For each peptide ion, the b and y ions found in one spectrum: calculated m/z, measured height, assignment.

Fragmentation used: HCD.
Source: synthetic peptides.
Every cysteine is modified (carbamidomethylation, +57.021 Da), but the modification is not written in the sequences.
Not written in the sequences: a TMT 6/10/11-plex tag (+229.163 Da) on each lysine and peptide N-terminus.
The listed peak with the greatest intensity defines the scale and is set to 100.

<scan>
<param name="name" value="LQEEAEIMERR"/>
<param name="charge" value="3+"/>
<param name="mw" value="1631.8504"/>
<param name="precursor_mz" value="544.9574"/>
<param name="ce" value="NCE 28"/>
<mz>166.114 175.119 296.155 331.220 343.254 352.697 452.737 460.263 471.313 517.258 591.303 600.355 645.809 729.398 729.877 800.435 929.478 1042.562 1302.645</mz>
<rel>100.0 25.0 8.0 5.0 9.0 46.0 41.0 4.0 11.0 26.0 9.0 23.0 9.0 34.0 35.0 14.0 28.0 4.0 14.0</rel>
<ann>"y2 2+" "y1" "y4 2+" "y2" "b1" "y5 2+" "y7 2+" "y3" "b2" "y8 2+" "y4" "b3" "y10 2+" "b4" "b10 2+" "b5" "b6" "b7" "b9"</ann>
</scan>

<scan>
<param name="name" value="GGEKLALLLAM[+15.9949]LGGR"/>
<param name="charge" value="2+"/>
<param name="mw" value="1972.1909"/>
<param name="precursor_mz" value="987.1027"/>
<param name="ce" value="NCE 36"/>
<mz>175.119 232.140 287.192 289.162 344.213 402.246 473.256 549.281 564.363 620.318 620.905 677.447 712.966 733.403 750.979 786.483 830.514 843.025 844.010 846.487 871.536 943.598 959.571 1014.635 1030.608 1127.719 1143.692 1240.803 1353.887 1424.924 1500.950</mz>
<rel>42.8 8.2 16.3 18.4 6.1 28.6 34.7 4.1 44.9 6.1 79.6 81.6 100.0 6.1 12.2 30.6 49.0 10.2 6.1 8.2 4.1 40.8 10.2 49.0 10.2 55.1 8.2 57.1 44.9 26.5 4.1</rel>
<ann>"y1" "y2" "b1" "y3" "b2" "y4" "b3" "y5" "b7 2+" "y6" "b8 2+" "b9 2+" "b10 2+" "y7" "y12 2+" "b11 2+" "b4" "b12 2+" "y14 2+" "y8" "b13 2+" "b5" "y9" "b6" "y10" "b7" "y11" "b8" "b9" "b10" "y12"</ann>
</scan>

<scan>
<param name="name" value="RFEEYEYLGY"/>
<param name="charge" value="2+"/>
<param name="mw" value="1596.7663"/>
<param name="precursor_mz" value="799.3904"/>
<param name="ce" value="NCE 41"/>
<mz>182.081 239.103 386.271 477.748 533.340 542.269 623.801 662.382 791.425 954.488 1083.531 1246.594</mz>
<rel>45.0 26.0 19.0 35.0 4.0 93.0 10.0 21.0 57.0 33.0 100.0 11.0</rel>
<ann>"y1" "y2" "b1" "b5 2+" "b2" "b6 2+" "b7 2+" "b3" "b4" "b5" "b6" "b7"</ann>
</scan>

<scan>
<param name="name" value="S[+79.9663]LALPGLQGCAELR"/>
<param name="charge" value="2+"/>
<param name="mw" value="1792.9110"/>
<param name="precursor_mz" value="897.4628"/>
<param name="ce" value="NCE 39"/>
<mz>175.119 288.203 397.169 417.246 488.283 510.253 550.779 581.290 607.322 648.313 694.374 705.335 833.393 946.477 961.532 1003.499 1100.552 1213.636 1284.673 1397.757</mz>
<rel>34.0 44.0 32.0 3.0 6.0 6.0 9.0 43.0 3.0 3.0 33.0 12.0 9.0 4.0 2.0 8.0 100.0 19.0 15.0 10.0</rel>
<ann>"y1" "y2" "b1" "y3" "y4" "b2" "y10 2+" "b3" "y11 2+" "y5" "b4" "y6" "y7" "y8" "b7" "y9" "y10" "y11" "y12" "y13"</ann>
</scan>

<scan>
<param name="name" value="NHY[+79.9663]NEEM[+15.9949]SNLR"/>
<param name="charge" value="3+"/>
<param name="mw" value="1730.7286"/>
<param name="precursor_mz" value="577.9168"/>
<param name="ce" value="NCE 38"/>
<mz>175.119 241.140 288.203 344.213 362.654 402.246 419.676 481.272 484.197 489.278 548.719 622.236 636.313 724.302 765.356 838.345 894.399 967.387 1008.441</mz>
<rel>34.0 43.0 9.0 40.0 61.0 13.0 85.0 100.0 57.0 42.0 26.0 4.0 15.0 9.0 11.0 4.0 8.0 5.0 4.0</rel>
<ann>"y1" "b2 2+" "y2" "b1" "b3 2+" "y3" "b4 2+" "b2" "b5 2+" "y4" "b6 2+" "b7 2+" "y5" "b3" "y6" "b4" "y7" "b5" "y8"</ann>
</scan>